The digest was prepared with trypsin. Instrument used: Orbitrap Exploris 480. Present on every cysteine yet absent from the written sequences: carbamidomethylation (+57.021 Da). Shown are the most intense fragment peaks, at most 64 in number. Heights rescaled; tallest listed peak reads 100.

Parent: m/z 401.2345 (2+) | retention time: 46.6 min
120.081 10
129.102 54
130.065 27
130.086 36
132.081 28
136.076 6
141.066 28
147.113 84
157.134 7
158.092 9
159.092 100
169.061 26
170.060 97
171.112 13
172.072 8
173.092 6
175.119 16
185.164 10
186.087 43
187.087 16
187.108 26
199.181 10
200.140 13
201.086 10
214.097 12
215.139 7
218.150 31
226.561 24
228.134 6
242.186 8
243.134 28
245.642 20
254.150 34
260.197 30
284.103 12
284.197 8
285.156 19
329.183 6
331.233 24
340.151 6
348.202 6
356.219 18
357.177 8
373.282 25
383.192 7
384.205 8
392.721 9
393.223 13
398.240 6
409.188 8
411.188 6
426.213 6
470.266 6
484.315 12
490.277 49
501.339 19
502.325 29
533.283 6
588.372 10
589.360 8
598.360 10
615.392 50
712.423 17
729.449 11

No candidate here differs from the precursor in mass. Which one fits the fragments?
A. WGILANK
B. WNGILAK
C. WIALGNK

WNGILAK (B). For the b and y ions, the match counts are 2 for A, 4 for B and 2 for C.

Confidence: firm, 99%
Peak annotations: 147.11 y(1), 218.15 y(2), 331.23 y(3), 501.34 y(5), 129.10 y(1)-H2O, 130.09 y(1)-NH3, 200.14 y(2)-H2O, 484.32 y(5)-NH3, 598.36 y(6)-NH3, 284.10 b(2)-NH3, 392.72 precursor-NH3++, 284.20 int GIL, 285.16 int NGI, 398.24 int NGIL, 159.09 immonium W